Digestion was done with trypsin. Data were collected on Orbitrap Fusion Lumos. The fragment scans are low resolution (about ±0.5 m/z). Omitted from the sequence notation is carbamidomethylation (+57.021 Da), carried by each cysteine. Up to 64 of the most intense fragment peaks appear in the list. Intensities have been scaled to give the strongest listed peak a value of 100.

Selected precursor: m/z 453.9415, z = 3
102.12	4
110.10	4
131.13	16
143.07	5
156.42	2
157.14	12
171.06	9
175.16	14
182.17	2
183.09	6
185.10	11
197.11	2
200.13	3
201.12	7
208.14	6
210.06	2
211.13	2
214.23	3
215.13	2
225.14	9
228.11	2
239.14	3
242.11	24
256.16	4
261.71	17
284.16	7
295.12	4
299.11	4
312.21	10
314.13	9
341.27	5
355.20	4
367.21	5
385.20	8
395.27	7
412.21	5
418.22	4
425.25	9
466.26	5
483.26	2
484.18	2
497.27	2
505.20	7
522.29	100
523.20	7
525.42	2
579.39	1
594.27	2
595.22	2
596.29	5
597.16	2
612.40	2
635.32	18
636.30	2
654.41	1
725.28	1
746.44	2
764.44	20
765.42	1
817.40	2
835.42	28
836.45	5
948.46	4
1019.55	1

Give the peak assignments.
175.16  y1
312.21  y2
425.25  y3
522.29  y4
261.71  y4²⁺
635.32  y5
764.44  y6
835.42  y7
418.22  y7²⁺
948.46  y8
1019.55  y9
242.11  b2
341.27  b3
171.06  b3²⁺
412.21  b4
596.29  b6
157.14  y1-H2O
295.12  y2-NH3
225.14  b2-NH3
395.27  b4-NH3
214.23  a2
110.10  immonium H
523.20  y4 iso1
597.16  b6 iso1
636.30  y5 iso1
765.42  y6 iso1
836.45  y7 iso1

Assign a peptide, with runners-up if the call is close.
* LQVALAEIPLHR | 0.99

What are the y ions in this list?
y1, y2, y3, y4, y5, y6, y7, y8 and y9.